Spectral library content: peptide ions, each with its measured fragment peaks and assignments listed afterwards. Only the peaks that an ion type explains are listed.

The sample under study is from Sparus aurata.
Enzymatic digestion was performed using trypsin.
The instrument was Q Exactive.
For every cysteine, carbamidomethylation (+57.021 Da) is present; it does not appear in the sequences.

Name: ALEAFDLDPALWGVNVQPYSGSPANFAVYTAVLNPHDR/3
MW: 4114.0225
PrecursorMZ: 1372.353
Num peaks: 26
284.1258 121 int. DPA
290.1449 121 y2
314.1711 443 b3
385.2080 451 b4
397.2082 129 int. LDPA
463.1823 150 int. EAFD
524.2570 999 y4
624.3479 147 int. PALWGV
638.2991 593 y5
647.3010 453 b6
751.3809 489 y6
850.4506 386 y7
875.4100 246 b8
921.4885 289 y8
1022.5347 443 y9
1130.0532 159 y21-NH3++
1138.5593 246 y21++
1156.5889 192 b11
1185.5968 766 y10
1284.6621 340 y11
1342.6683 165 b12
1355.7037 234 y12
1356.7076 277 y12 isotope
1502.7666 250 y13
1784.9146 367 y16
2276.1006 558 y21
Conf.: 99%

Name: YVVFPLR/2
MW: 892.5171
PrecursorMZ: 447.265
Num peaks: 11
70.0658 169 imm(P)
72.0815 398 imm(V)
86.0969 324 imm(L/I)
120.0809 347 imm(F)
136.0757 999 imm(Y)
175.1190 230 y1
235.1436 703 a2
263.1390 167 b2
385.2545 241 y3
532.3239 147 y4
631.3925 250 y5
Conf.: 98%

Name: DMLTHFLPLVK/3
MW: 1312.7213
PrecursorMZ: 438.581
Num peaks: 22
104.0531 270 imm(M)
110.0715 512 imm(H)
120.0808 413 imm(F)
129.1021 476 y1-H2O
130.0862 579 y1-NH3
147.1124 682 y1
183.1486 293 int. LP-CO
211.1436 407 int. LP
219.0794 999 a2
239.1137 271 int. TH
246.1809 389 y2
310.2122 229 int. PLV
352.1968 141 int. LTH
358.2141 122 int. FLP
386.1816 201 int. THF
398.2173 125 int. HFL
427.2672 330 y7++
456.3171 779 y4
477.7921 293 y8++
499.2654 247 int. LTHF
569.4014 172 y5
716.4630 182 y6
Conf.: 99%

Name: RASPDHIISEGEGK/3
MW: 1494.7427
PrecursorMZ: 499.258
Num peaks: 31
110.0714 999 imm(H)
112.0870 69 imm(R-NH3)
129.1022 726 y1-H2O
130.0861 171 y1-NH3
141.0656 39 int. AS-H2O
147.1126 223 y1
159.0762 40 int. AS
186.1232 120 y2-H2O
187.0708 57 int. EG
204.1341 245 y2
213.0866 38 int. PD
217.0815 86 int. SE
223.1548 47 int. HI-CO
244.0918 42 int. GEG
251.1494 62 int. HI
274.1026 38 int. SEG
323.6553 44 b6-H2O++
332.6609 823 b6++
389.2026 132 b7++
390.1966 139 y4
403.1449 75 int. SEGE
445.7440 46 b8++
485.2522 50 y9++
519.2379 37 y5
527.2562 908 b5
606.2726 273 y6
646.3041 78 b6-H2O
664.3145 469 b6
719.3555 434 y7
777.3940 72 b7
832.4399 106 y8
Conf.: 90%

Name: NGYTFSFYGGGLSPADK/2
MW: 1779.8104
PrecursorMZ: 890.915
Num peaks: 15
129.1021 252 y1-H2O
136.0755 999 imm(Y)
147.1125 205 y1
172.0715 392 b2
262.1401 233 y2
284.1235 234 int. PAD
335.1341 397 b3
430.2294 752 y4
517.2600 374 y5
801.4055 523 y9
964.4688 611 y10
1111.5402 388 y11
1198.5781 376 y12
1345.6367 202 y13
1446.6866 246 y14
Conf.: 99%